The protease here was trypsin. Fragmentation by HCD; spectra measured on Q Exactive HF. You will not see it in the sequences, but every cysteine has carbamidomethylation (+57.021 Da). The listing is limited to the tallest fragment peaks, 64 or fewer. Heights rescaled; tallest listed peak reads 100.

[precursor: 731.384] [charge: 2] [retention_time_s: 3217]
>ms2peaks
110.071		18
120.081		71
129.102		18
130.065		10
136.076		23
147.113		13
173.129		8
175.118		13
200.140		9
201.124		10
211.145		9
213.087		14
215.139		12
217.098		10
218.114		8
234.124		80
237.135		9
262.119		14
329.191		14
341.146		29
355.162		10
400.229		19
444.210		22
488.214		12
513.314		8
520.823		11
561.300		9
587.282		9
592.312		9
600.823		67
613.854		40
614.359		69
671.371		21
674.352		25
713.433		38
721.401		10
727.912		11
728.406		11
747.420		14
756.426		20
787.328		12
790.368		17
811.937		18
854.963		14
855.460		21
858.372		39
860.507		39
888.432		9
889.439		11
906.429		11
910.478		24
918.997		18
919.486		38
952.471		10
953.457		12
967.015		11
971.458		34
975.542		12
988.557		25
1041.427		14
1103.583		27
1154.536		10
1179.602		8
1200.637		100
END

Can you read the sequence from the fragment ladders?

From precursor m/z 731.384 and charge 2+, the neutral mass comes to 1460.753 Da.

The y series is read from the C-terminus and starts from water plus a proton (19.018):
y1 175.118: +156.100 = R
y3 329.191: +154.073 = perhaps G + P (order unknown)
y4 400.229: +71.038 = A
y5 513.314: +113.085 = L/I
y6 614.359: +101.045 = T
y7 713.433: +99.074 = V
y8 860.507: +147.074 = F
y9 988.557: +128.050 = Q
y10 1103.583: +115.026 = D
y11 1200.637: +97.054 = P
Delta mass, final y ion to intact peptide (MH+): 261.12 = perhaps F + N (order unknown)

From these steps alone: <261.12>PDQFVTLA<154.073>R. Read L as L or I.

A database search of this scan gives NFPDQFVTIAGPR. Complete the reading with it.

NF weighs 261.111, for the gap of 261.12.
GP weighs 154.074, for the gap of 154.073.
Whole peptide: calculated 1460.741 Da, measured 1460.753.

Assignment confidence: highly likely
Interpreted peaks:
175.118	y1
329.191	y3
400.229	y4
513.314	y5
614.359	y6
713.433	y7
860.507	y8
988.557	y9
1103.583	y10
1200.637	y11
600.823	y11^2+
674.352	y12^2+
262.119	b2
592.312	y11-NH3^2+
234.124	a2
173.129	internal-VT-CO
201.124	internal-VT
213.087	internal-PD
215.139	internal-TI
341.146	internal-PDQ
488.214	internal-FPDQ
587.282	internal-PDQFV
120.081	immonium F